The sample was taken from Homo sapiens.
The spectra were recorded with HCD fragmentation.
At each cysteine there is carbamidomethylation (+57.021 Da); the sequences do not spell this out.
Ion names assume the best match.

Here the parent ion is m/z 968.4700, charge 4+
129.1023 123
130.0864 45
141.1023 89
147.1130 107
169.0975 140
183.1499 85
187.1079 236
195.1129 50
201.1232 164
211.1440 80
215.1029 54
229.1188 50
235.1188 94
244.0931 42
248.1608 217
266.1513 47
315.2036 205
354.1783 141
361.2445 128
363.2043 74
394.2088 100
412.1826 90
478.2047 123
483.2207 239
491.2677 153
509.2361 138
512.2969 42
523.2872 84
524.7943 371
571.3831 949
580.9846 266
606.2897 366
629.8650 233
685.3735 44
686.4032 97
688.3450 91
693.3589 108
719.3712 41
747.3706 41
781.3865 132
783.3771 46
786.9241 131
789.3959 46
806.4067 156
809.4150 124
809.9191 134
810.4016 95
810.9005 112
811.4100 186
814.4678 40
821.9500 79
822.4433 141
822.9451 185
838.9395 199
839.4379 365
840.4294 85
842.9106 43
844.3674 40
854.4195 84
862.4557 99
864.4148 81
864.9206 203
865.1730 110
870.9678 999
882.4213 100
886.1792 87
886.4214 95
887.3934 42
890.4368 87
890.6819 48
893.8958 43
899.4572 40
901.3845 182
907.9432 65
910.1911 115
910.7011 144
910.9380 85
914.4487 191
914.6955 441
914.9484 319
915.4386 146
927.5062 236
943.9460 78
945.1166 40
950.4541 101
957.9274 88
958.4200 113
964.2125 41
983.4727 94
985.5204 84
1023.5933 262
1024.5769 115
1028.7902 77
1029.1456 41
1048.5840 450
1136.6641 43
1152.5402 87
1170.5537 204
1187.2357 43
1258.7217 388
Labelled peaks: 147.1130 is y1, 248.1608 is y2, 361.2445 is y3, 571.3831 is y5, 686.4032 is y6, 814.4678 is y7, 1048.5840 is y9, 524.7943 is y9^2, 1258.7217 is y11, 629.8650 is y11^2, 786.9241 is y14^2, 822.4433 is y15^2, 870.9678 is y16^2, 580.9846 is y16^3, 927.5062 is y17^2, 129.1023 is y1-H2O, 130.0864 is y1-NH3, 685.3735 is y12-H2O^2, 862.4557 is y16-NH3^2, 964.2125 is precursor-NH3^4, 266.1513 is int PPA, 354.1783 is int PAGQ, 363.2043 is int PPPA, 394.2088 is int PPAQ, 412.1826 is int PAQD, 478.2047 is int PHQD, 483.2207 is int PAGQE, 509.2361 is int PPAQD, 606.2897 is int PPPAQD, 688.3450 is int PLPHQD, 822.9451 is y15^2 iso1
Candidates, best first: {"VPPCQ(deam)EPPPAQDLSPCQDLPAGQEPLPHQDPLLTK": 0.25, "VPPCQEPPPAQ(deam)DLSPCQDLPAGQEPLPHQDPLLTK": 0.20, "VPPCQEPPPAQDLSPCQ(deam)DLPAGQEPLPHQDPLLTK": 0.20, "VPPCQEPPPAQDLSPCQDLPAGQEPLPHQDPLLTK selected as M+1": 0.20}
Species: Homo sapiens